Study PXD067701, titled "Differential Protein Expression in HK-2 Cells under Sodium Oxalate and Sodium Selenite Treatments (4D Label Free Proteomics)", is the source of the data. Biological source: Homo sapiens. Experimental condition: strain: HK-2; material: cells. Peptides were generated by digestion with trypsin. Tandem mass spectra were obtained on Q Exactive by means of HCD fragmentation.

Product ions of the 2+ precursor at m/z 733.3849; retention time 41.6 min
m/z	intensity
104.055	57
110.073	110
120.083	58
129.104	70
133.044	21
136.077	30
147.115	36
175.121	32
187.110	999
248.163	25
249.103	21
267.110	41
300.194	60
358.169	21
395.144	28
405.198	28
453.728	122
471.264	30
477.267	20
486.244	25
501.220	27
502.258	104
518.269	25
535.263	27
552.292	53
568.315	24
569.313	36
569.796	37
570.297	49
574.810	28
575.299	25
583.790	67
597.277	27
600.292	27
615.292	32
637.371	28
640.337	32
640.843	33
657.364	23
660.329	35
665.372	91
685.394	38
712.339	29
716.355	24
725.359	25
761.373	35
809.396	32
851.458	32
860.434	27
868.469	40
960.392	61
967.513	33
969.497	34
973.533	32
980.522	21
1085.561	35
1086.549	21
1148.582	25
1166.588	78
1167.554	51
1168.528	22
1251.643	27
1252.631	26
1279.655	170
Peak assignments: 187.110 [y2]; 300.194 [y3]; 657.364 [y6]; 851.458 [y8]; 980.522 [y9]; 486.244 [b4]; 615.292 [b5]; 712.339 [b6]; 809.396 [b7]; 405.198 [b7++]; 453.728 [b8++]; 502.258 [b9++]; 1166.588 [b10]; 583.790 [b10++]; 1279.655 [b11]; 640.337 [b11++]; 597.277 [b5-H2O]; 471.264 [internal PPYL]; 552.292 [internal PPPPY]; 665.372 [internal PPPPYL]; 104.055 [imm(M)]; 136.077 [imm(Y)]; 640.843 [b11++ M+1]
Best candidate: MPEKEPPPPYLPA
Confidence: confident, 99%
Runners-up: none close
Mods: none | Chemical formula: C69H104N14O19S | Calculated monoisotopic mass: 1464.7323 Da | Matched intensity: 61% | Cleavages seen: 8 of 12 | Taxon: Homo sapiens | Measured neutral mass: 1464.755 Da | Order taken from the database: M1-K4, P12-A13